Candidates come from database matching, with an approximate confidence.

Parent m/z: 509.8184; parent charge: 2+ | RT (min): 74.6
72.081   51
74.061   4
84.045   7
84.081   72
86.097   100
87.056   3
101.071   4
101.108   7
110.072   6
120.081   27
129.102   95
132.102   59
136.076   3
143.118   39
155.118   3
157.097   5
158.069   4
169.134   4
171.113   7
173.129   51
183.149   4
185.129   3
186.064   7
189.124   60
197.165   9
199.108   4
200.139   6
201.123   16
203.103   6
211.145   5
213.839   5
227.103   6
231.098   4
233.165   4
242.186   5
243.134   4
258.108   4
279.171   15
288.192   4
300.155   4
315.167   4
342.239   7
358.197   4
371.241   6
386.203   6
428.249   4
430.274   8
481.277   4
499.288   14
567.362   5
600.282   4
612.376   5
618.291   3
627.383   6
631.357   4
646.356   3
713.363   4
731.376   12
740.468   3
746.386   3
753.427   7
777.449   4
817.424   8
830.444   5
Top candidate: KLADAKIFL
Posterior probability: 99%
Alternative assignments: -
Elemental formula: C49H83N11O12 | Calculated monoisotopic mass: 1017.6223 Da | Mass error: -0.0 ppm | Explained intensity: 39% | Bonds covered: 6 of 8 | Source protein: Nuclear prelamin A recognition factor (NARF, Q9UHQ1) | Residues whose order the peaks leave open: K1-L2, A3-D4
Peak identities:
mz,ion
132.102,y1
279.171,y2
777.449,y7
242.186,b2
428.249,b4
499.288,b5
627.383,b6
740.468,b7
481.277,b5-H2O
101.108,a1
258.108,internal-ADA
300.155,internal-LAD
315.167,internal-DAK
386.203,internal-ADAK
84.081,imm K-NH3
86.097,imm L/I
120.081,imm F
Further peaks fit a co-eluting peptide: KMQETLVGL (2+), giving y2 189.124, y3 288.192, b5 618.291, b6 731.376, b7 830.444

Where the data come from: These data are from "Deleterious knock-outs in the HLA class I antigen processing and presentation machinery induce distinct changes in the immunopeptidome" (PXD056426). The sample derives from Homo sapiens. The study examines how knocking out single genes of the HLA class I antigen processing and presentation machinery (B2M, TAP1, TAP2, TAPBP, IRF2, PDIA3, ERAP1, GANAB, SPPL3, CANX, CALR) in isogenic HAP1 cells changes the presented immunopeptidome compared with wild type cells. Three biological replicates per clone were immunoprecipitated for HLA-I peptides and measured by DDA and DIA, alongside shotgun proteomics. Experimental condition: strain: HAP1; material: cultured cells; extract: HLA class I immunopeptides (W6/32 immunoprecipitation). The peptides under study were measured in the absence of a protease digestion step. Instrument: Q Exactive HF (fragmentation by HCD).